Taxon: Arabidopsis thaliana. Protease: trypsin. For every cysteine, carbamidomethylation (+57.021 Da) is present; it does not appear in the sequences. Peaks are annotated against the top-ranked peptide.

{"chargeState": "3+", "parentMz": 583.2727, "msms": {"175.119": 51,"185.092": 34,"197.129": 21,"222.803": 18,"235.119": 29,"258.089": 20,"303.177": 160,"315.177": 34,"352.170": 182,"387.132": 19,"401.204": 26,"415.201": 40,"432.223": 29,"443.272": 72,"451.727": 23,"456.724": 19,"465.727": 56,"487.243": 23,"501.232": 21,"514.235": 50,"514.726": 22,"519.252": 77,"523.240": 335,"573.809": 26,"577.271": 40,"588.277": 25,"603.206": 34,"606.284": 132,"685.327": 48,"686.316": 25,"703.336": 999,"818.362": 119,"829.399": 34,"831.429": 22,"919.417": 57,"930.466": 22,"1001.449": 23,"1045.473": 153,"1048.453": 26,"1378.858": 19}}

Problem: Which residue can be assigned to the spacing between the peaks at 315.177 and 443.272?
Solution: The gap is 128.095, which matches lysine (K), residue mass 128.095.

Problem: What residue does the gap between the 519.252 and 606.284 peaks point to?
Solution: The spacing comes out at 87.032. That corresponds to serine (S), residue mass 87.032.

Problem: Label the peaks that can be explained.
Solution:
ion	m/z
y1+ +R	175.12
y2+ +Q	303.18
y3+ +E	432.22
y4+ +S	519.25
y5+ +S	606.28
y6+ +P	703.34
y6++	352.17
y7+ +D	818.36
y8+ +T	919.42
y9+ +E	1048.45
b3+ +TGR	315.18
b4+ +K	443.27
b7+ +PCE	829.40
b7++	415.20
b8++ +T	465.73
b9+ +D	1045.47
b9++	523.24
y5-H2O+	588.28
y6-H2O+	685.33
y6-NH3+	686.32
b8-H2O++	456.72
b9-H2O++	514.24
b9-NH3++	514.73
precursor-H2O+++	577.27
int. PS	185.09
int. PC	258.09
int. PCE	387.13
int. PCETD	603.21

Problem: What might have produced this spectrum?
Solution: TGRKPCETDPSSEQR [almost certain, 99%]

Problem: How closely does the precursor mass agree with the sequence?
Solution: Taking 583.2724 as the calculated m/z, the error equals +0.4 ppm.